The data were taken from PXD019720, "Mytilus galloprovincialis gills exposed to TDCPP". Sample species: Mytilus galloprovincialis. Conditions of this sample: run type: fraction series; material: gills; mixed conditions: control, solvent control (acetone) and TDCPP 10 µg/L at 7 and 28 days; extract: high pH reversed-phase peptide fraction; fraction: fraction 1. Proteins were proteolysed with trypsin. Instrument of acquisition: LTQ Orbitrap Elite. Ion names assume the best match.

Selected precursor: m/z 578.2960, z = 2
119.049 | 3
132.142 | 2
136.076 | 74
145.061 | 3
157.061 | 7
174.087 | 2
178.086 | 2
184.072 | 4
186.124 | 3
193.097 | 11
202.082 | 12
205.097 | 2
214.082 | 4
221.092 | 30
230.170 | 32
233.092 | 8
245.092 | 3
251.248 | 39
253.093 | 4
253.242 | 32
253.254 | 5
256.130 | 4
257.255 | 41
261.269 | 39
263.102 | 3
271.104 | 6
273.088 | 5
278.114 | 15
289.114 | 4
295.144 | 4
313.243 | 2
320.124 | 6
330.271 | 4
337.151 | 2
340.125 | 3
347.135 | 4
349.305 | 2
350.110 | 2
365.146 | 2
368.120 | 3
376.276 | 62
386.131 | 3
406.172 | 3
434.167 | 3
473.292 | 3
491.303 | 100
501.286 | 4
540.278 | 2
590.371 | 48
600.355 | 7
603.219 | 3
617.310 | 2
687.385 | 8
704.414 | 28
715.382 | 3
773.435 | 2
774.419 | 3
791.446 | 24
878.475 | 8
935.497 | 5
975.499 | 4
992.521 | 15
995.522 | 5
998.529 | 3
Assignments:
376.276,y1 +K(tmt)
491.303,y2 +D
590.371,y3 +V
704.414,y4 +N
791.446,y5 +S
878.475,y6 +S
935.497,y7 +G
992.521,y8 +G
221.092,b2 +YG
278.114,b3 +G
365.146,b4 +S
473.292,y2-H2O
687.385,y4-NH3
773.435,y5-H2O
774.419,y5-NH3
975.499,y8-NH3
347.135,b4-H2O
434.167,b5-H2O
193.097,a2
337.151,a4
145.061,GS internal
174.087,SN-CO internal
184.072,SN-H2O internal
202.082,SN internal
271.104,SSN-H2O internal
289.114,SSN internal
136.076,Imm-Y
230.170,whole tag
Candidate peptides:
* YGGSSNVDK(tmt)	secure
Modified residues: a TMT 6/10/11-plex tag on K9; Theoretical neutral mass: 1154.5771 Da; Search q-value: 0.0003; From protein: Protein disulfide-isomerase (MGAL_10B041861, A0A8B6G1S8); Position in protein: 213-221; Order not shown by the fragments: none